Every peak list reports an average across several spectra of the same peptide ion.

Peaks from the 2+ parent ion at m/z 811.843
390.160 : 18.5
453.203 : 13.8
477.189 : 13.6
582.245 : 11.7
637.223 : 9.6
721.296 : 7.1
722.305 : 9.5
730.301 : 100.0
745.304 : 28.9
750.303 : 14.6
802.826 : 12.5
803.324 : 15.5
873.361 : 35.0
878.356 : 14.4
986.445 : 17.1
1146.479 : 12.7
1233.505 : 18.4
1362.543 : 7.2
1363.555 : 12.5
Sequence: YPESC(cam)LQYEYDR (confidence 0.99)
Elemental formula: C71H99N17O25S
Matched intensity: 97%
Bond coverage: 9 of 11
Explained peaks:
y3 453.203
y4 582.245
y5 745.304
y6 873.361
y7 986.445
y8 1146.479
y9 1233.505
y10 1362.543
y11^2 730.301
b3 390.160
b4 477.189
b5 637.223
b6 750.303
b7 878.356
y11-H2O^2 721.296
a6 722.305
parent-H2O^2 802.826
parent-NH3^2 803.324

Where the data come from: Species: Zea mays. Frag. method: CID.